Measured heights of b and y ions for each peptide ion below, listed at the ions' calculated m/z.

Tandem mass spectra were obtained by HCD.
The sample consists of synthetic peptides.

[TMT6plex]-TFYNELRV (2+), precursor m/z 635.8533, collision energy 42
118.086	4	y1
274.187	15	y2
331.218	64	b1
387.271	89	y3
478.286	94	b2
516.314	4	y4
577.314	10	b7 2+
630.357	13	y5
641.350	72	b3
755.393	100	b4
793.420	15	y6
884.435	97	b5
940.489	18	y7
997.519	21	b6

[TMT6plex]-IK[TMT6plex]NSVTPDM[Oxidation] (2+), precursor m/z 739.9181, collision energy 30
166.053	9	y1
281.080	10	y2
343.254	6	b1
378.133	83	y3
451.297	6	b4 2+
479.181	19	y4
500.831	27	b5 2+
551.355	100	b6 2+
599.882	1	b7 2+
657.395	91	b8 2+
700.512	3	b2
814.555	2	b3
901.587	4	b4
1000.656	16	b5
1101.703	37	b6
1136.582	2	y8
1313.783	1	b8

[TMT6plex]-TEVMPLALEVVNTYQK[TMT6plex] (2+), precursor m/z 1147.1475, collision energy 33
331.218	11	b1
376.276	29	y1
460.260	49	b2
504.334	20	y2
559.329	69	b3
667.398	17	y3
690.369	100	b4
768.445	11	y4
787.422	6	b5
882.488	31	y5
900.506	17	b6
971.543	20	b7
981.557	20	y6
1080.625	11	y7
1084.627	11	b8
1209.668	11	y8
1213.670	11	b9
1312.738	9	b10
1322.752	9	y9
1393.789	6	y10
1411.807	6	b11
1603.926	17	y12
1734.966	3	y13

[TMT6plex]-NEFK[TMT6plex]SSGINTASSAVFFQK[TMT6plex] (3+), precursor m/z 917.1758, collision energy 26
344.213	5	b1
376.276	27	y1
473.256	8	b2
489.295	8	b4 2+
504.334	30	y2
651.403	49	y3
661.379	19	b8 2+
718.401	22	b9 2+
768.925	32	b10 2+
798.471	84	y4
804.443	59	b11 2+
847.959	38	b12 2+
891.475	35	b13 2+
897.540	41	y5
926.994	65	b14 2+
968.577	16	y6
976.528	100	b15 2+
1050.062	38	b16 2+
1055.609	19	y7
1123.597	16	b17 2+
1142.641	22	y8
1187.626	8	b18 2+

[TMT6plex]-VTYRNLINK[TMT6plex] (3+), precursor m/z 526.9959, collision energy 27
302.205	7	y3 2+
329.239	19	b1
375.229	42	b4 2+
376.276	21	y1
430.286	8	b2
432.250	29	b5 2+
488.793	14	b6 2+
490.319	100	y2
545.335	21	b7 2+
575.351	10	y7 2+
602.356	20	b8 2+
603.403	30	y3
625.875	36	y8 2+
716.487	12	y4
830.530	13	y5

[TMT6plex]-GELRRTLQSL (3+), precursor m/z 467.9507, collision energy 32
132.102	12	y1
219.134	16	y2
287.192	2	b1
343.213	4	b4 2+
416.234	64	b2
421.264	4	b5 2+
437.267	30	y7 2+
471.788	4	b6 2+
493.809	100	y8 2+
528.330	12	b7 2+
529.318	2	b3
592.359	4	b8 2+

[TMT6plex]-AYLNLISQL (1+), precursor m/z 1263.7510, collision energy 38
301.207	47	b1
464.271	61	b2
577.355	39	b3
691.398	100	b4
804.482	33	b5
917.566	8	b6
1004.598	3	b7

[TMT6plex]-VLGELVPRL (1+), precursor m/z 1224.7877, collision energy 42
329.239	38	b1
385.256	10	y3
442.323	17	b2
484.324	9	y4
499.344	21	b3
597.408	5	y5
628.387	100	b4
741.471	36	b5
783.472	1	y7
840.539	12	b6
1093.693	1	b8

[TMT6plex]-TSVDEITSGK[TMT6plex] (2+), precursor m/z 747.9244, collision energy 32
331.218	39	b1
376.276	24	y1
418.250	29	b2
433.297	25	y2
517.318	29	b3
520.329	36	y3
621.377	71	y4
632.345	100	b4
734.461	33	y5
761.388	62	b5
863.504	75	y6
874.472	41	b6
975.520	23	b7
978.531	42	y7
1062.552	7	b8
1077.599	14	y8
1119.573	8	b9
1164.631	38	y9

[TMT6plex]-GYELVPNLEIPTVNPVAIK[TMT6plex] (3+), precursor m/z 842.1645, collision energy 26
376.276	12	y1
378.763	10	y5 2+
435.784	6	y6 2+
489.360	9	y2
560.397	11	y3
584.369	54	y9 2+
640.911	6	y10 2+
659.465	4	y4
692.382	7	b4
756.518	39	y5
791.450	100	b5
867.522	2	y14 2+
870.561	29	y6
969.629	3	y7
1002.546	7	b7
1167.730	49	y9
1244.672	18	b9
1280.814	3	y10
1357.756	27	b10

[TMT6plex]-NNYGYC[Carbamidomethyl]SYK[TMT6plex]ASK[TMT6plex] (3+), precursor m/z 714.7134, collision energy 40
344.213	59	b1
376.276	100	y1
458.256	55	b2
463.308	48	y2
527.837	9	y5 2+
534.345	56	y3
571.353	15	y6 2+
621.319	26	b3
651.368	26	y7 2+
678.341	48	b4
761.410	24	y9 2+
804.898	24	b9 2+
840.416	23	b10 2+
841.404	42	b5
883.932	14	b11 2+
899.964	18	y11 2+
1001.435	14	b6
1088.467	19	b7
1251.530	12	b8